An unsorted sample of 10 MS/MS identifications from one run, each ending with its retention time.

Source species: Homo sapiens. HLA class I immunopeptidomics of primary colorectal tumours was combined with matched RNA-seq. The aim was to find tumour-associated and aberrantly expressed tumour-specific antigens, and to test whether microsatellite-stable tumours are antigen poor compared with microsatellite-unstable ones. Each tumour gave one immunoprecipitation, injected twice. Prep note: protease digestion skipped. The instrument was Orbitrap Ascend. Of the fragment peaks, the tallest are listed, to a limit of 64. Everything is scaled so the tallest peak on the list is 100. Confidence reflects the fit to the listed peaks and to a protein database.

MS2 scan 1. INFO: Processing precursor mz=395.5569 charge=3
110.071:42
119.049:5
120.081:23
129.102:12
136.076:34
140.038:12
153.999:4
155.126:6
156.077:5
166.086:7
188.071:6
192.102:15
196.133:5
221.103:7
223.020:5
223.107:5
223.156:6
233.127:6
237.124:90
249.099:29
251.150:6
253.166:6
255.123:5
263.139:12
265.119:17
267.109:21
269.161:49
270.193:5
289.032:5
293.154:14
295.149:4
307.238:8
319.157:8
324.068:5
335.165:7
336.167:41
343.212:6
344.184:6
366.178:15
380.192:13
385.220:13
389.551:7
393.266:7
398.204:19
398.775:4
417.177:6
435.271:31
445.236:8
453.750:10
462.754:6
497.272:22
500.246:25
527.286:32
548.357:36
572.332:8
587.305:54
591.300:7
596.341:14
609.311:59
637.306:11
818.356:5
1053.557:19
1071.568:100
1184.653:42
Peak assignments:
m/z 435.271: y3
m/z 548.357: y4
m/z 343.212: y5(2+)
m/z 1071.568: y8
m/z 270.193: b2
m/z 385.220: b3
m/z 500.246: b4
m/z 637.306: b5
m/z 319.157: b5(2+)
m/z 453.750: b7(2+)
m/z 1053.557: b8
m/z 527.286: b8(2+)
m/z 253.166: b2-NH3
m/z 445.236: b7-NH3(2+)
m/z 609.311: a5
m/z 389.551: parent-H2O(3+)
m/z 1184.653: parent
m/z 366.178: DHI internal
m/z 110.071: imm(H)
m/z 120.081: imm(F)
Peptide matches:
- IRDDHIRFI 99%
Recorded at 58.5 min

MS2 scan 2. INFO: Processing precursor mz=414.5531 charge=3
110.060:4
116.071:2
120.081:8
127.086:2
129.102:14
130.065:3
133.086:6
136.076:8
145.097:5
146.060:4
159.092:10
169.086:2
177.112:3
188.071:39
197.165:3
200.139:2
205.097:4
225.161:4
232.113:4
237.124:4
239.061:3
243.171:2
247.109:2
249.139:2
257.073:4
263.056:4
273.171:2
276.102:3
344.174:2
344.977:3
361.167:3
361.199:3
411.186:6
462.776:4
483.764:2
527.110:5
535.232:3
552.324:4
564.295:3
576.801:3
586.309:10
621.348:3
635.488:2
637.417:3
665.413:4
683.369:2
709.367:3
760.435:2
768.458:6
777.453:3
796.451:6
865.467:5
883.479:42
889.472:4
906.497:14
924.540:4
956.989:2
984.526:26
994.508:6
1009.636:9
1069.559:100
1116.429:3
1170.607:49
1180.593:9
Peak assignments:
m/z 205.097: y1
m/z 361.199: y2
m/z 621.348: y4
m/z 777.453: y5
m/z 906.497: y6
m/z 1069.559: y7
m/z 1170.607: y8
m/z 344.174: y2-NH3
m/z 889.472: y6-NH3
m/z 576.801: y8-H2O(2+)
m/z 145.097: a2
m/z 120.081: imm(F)
m/z 136.076: imm(Y)
m/z 159.092: imm(W)
Peptide matches:
- ATYERLFRW 99%
Recorded at 89.6 min

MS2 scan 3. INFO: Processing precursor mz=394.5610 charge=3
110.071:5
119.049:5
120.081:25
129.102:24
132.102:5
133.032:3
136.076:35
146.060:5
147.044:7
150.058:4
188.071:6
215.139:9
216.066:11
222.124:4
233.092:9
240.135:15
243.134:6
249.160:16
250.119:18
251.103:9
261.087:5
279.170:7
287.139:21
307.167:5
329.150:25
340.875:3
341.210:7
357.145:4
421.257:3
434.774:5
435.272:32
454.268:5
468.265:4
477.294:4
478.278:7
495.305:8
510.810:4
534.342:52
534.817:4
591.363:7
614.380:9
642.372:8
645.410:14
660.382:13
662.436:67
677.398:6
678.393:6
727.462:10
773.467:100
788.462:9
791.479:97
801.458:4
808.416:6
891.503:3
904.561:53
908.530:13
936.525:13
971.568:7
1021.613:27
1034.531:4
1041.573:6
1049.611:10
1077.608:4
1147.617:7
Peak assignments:
m/z 132.102: y1
m/z 279.170: y2
m/z 435.272: y3
m/z 534.342: y4
m/z 662.436: y5
m/z 791.479: y6
m/z 904.561: y7
m/z 645.410: y5-NH3
m/z 773.467: y6-H2O
m/z 1049.611: y8-H2O
m/z 261.087: b2-NH3
m/z 250.119: a2
m/z 215.139: IE-CO internal
m/z 243.134: IE internal
m/z 120.081: imm(F)
m/z 136.076: imm(Y)
Peptide matches:
- NYIEKVRFL 99%
Recorded at 79.1 min

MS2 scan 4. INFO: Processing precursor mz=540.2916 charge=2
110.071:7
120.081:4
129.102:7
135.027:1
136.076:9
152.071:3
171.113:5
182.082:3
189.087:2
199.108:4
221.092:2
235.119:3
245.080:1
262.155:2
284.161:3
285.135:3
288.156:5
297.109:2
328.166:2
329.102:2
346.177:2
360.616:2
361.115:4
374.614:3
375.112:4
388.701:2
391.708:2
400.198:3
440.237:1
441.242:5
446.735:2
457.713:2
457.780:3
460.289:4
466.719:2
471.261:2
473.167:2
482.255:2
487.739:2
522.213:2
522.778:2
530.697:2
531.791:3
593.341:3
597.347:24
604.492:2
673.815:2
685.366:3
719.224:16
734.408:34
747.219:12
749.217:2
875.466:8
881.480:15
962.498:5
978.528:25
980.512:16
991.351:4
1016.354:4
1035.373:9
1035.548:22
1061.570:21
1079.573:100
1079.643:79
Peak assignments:
m/z 460.289: y4
m/z 597.347: y5
m/z 734.408: y6
m/z 881.480: y7
m/z 441.242: y7(2+)
m/z 978.528: y8
m/z 199.108: b2
m/z 346.177: b3
m/z 388.701: b6(2+)
m/z 875.466: b7
m/z 962.498: b8
m/z 328.166: b3-H2O
m/z 171.113: a2
m/z 1079.573: parent
m/z 110.071: imm(H)
m/z 120.081: imm(F)
Peptide matches:
- TPFHHRVSV 99%
Recorded at 30.3 min

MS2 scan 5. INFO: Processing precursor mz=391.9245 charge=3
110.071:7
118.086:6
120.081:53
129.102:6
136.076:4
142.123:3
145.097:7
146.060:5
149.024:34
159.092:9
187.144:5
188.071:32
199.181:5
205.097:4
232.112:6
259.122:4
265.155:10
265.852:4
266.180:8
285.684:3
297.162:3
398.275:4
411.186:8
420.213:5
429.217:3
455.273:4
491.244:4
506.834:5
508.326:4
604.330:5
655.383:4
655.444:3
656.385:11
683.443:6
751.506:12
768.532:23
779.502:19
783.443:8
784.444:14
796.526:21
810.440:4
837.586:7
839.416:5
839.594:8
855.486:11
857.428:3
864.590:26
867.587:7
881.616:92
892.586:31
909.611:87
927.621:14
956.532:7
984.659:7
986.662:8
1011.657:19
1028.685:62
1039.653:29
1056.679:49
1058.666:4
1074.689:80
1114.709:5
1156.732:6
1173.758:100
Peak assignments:
m/z 118.086: y1
m/z 265.155: y2
m/z 285.684: b4(2+)
m/z 683.443: b5
m/z 796.526: b6
m/z 909.611: b7
m/z 1056.679: b8
m/z 779.502: b6-NH3
m/z 892.586: b7-NH3
m/z 1039.653: b8-NH3
m/z 655.444: a5
m/z 768.532: a6
m/z 881.616: a7
m/z 1028.685: a8
m/z 1173.758: parent
m/z 120.081: imm(F)
Peptide matches:
- RRTRLILFV 99%
Recorded at 77.1 min

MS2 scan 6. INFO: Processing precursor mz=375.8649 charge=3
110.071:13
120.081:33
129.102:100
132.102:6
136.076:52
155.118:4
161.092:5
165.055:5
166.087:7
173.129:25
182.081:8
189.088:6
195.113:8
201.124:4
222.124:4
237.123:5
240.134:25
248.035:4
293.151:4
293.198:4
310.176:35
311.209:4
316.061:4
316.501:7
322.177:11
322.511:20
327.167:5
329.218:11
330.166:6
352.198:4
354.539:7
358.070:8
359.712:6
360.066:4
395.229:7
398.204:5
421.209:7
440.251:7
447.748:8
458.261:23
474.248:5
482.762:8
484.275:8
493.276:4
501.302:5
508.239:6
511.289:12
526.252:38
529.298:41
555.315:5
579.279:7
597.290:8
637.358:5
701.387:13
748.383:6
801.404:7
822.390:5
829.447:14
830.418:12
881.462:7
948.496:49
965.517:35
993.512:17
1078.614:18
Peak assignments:
m/z 182.081: y1
m/z 310.176: y2
m/z 526.252: y4
m/z 597.290: y5
m/z 329.218: b3
m/z 458.261: b4
m/z 529.298: b5
m/z 293.151: y2-NH3
m/z 421.209: y3-H2O
m/z 508.239: y4-H2O
m/z 579.279: y5-H2O
m/z 311.209: b3-H2O
m/z 440.251: b4-H2O
m/z 511.289: b5-H2O
m/z 501.302: a5
m/z 330.166: SLE internal
m/z 136.076: imm(Y)
Peptide matches:
- KSLEAASEKY 99%
Recorded at 27.9 min

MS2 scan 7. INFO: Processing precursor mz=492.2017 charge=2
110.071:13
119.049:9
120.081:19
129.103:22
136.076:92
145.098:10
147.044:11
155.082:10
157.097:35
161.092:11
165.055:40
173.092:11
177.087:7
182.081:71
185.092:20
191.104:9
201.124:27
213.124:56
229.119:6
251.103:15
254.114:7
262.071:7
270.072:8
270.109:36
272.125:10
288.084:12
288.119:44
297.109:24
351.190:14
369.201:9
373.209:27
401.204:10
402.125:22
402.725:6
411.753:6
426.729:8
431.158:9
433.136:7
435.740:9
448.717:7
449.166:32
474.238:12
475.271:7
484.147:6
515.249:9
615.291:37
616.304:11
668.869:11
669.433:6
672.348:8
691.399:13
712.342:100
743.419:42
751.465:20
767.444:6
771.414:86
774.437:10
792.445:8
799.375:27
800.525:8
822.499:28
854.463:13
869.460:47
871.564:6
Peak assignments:
m/z 182.081: y1
m/z 297.109: y2
m/z 173.092: b2
m/z 288.119: b3
m/z 401.204: b4
m/z 515.249: b5
m/z 155.082: b2-H2O
m/z 270.109: b3-H2O
m/z 145.098: a2
m/z 373.209: a4
m/z 288.084: GDD internal
m/z 402.125: NGDD internal
m/z 136.076: imm(Y)
Peptide matches:
- ATDINGDDY 99%
Recorded at 39.0 min

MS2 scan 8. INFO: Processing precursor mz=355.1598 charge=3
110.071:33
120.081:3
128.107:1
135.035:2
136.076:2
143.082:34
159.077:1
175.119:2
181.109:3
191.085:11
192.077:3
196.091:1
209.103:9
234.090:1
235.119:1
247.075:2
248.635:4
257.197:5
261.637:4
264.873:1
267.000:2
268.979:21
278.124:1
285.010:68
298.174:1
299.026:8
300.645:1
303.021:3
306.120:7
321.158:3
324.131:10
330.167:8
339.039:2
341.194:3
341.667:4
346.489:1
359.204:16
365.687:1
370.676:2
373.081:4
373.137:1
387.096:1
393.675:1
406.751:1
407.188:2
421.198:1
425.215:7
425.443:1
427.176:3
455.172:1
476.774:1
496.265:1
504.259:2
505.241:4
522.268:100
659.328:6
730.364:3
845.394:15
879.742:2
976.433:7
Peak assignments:
m/z 425.215: y3
m/z 522.268: y4
m/z 261.637: y4(2+)
m/z 659.328: y5
m/z 330.167: y5(2+)
m/z 730.364: y6
m/z 365.687: y6(2+)
m/z 845.394: y7
m/z 976.433: y8
m/z 321.158: y2-NH3
m/z 504.259: y4-H2O
m/z 505.241: y4-NH3
m/z 191.085: a2
m/z 181.109: AH-CO internal
m/z 209.103: AH internal
m/z 235.119: HP internal
m/z 247.075: MD internal
m/z 324.131: DAH internal
m/z 341.194: PSR internal
m/z 455.172: MDAH internal
m/z 110.071: imm(H)
m/z 136.076: imm(Y)
Peptide matches:
- SMDAHPSRY 99%
Recorded at 22.0 min

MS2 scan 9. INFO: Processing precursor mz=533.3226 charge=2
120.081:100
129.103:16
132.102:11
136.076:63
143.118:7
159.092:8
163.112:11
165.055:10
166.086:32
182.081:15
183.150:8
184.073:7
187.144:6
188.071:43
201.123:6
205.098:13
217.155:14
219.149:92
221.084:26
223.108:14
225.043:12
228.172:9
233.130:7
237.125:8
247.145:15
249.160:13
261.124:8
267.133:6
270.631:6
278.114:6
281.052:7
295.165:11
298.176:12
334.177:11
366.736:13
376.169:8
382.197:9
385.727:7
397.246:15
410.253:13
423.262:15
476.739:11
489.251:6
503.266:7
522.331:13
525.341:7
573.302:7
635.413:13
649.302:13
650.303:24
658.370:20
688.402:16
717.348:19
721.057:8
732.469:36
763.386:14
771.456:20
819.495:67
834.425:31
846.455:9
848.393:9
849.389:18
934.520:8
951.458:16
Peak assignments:
m/z 132.102: y1
m/z 295.165: y2
m/z 423.262: y3
m/z 522.331: y4
m/z 635.413: y5
m/z 732.469: y6
m/z 366.736: y6(2+)
m/z 819.495: y7
m/z 410.253: y7(2+)
m/z 247.145: b2
m/z 334.177: b3
m/z 219.149: a2
m/z 228.172: VK internal
m/z 298.176: SPL internal
m/z 397.246: VSPL internal
m/z 120.081: imm(F)
m/z 136.076: imm(Y)
Peptide matches:
- FVSPLVKYL 99%
Recorded at 106.7 min

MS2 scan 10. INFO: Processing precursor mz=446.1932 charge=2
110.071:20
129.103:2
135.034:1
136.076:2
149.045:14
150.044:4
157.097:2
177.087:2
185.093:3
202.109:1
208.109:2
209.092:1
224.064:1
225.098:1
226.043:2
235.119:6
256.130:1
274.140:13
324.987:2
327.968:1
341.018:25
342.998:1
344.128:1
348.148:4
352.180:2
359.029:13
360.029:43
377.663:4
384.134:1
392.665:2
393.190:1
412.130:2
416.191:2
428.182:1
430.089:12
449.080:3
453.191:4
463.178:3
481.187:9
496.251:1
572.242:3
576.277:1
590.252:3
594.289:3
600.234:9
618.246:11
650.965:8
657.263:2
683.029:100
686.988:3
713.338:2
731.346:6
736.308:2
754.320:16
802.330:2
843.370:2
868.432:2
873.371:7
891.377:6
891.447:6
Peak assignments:
m/z 177.087: y2
m/z 274.140: y3
m/z 657.263: y6
m/z 754.320: y7
m/z 377.663: y7(2+)
m/z 235.119: b2
m/z 481.187: b4
m/z 618.246: b5
m/z 802.330: b7
m/z 256.130: y3-H2O
m/z 393.190: y4-H2O
m/z 736.308: y7-H2O
m/z 348.148: b3-H2O
m/z 463.178: b4-H2O
m/z 600.234: b5-H2O
m/z 392.665: b7-H2O(2+)
m/z 453.191: a4
m/z 590.252: a5
m/z 891.377: parent
m/z 344.128: PMD internal
m/z 384.134: MDH internal
m/z 110.071: imm(H)
Peptide matches:
- HPMDHPSA 99%
Recorded at 14.3 min